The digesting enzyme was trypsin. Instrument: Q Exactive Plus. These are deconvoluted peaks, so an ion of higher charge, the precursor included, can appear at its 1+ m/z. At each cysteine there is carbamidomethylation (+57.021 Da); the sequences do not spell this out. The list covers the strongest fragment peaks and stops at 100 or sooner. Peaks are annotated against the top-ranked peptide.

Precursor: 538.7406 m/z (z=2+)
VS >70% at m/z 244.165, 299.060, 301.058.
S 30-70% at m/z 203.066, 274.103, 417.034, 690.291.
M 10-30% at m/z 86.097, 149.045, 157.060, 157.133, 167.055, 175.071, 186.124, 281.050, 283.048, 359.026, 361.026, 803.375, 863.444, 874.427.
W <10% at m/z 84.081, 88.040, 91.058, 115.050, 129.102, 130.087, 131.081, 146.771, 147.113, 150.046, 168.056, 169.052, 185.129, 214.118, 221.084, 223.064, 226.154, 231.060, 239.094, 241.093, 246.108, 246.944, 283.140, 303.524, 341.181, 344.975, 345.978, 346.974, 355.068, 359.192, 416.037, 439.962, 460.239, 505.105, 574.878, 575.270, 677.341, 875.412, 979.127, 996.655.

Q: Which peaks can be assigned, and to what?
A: 147.113 y1 +K | 244.165 y2 +P | 359.192 y3 +D | 460.239 y4 +T | 575.270 y5 +D | 690.291 y6 +D | 803.375 y7 +I | 203.066 b2 +SD | 274.103 b3 +A | 129.102 y1-H2O | 130.087 y1-NH3 | 226.154 y2-H2O | 341.181 y3-H2O | 175.071 a2 | 246.108 a3 | 84.081 imm K-NH3 | 86.097 imm L/I | 88.040 imm D

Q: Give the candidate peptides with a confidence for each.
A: SDAIDDTDPK
Assignment confidence: very high

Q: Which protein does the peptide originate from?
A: Polysaccharide export protein (Fjoh_0353, A5FN31), residues 540 to 549.

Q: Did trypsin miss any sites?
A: No.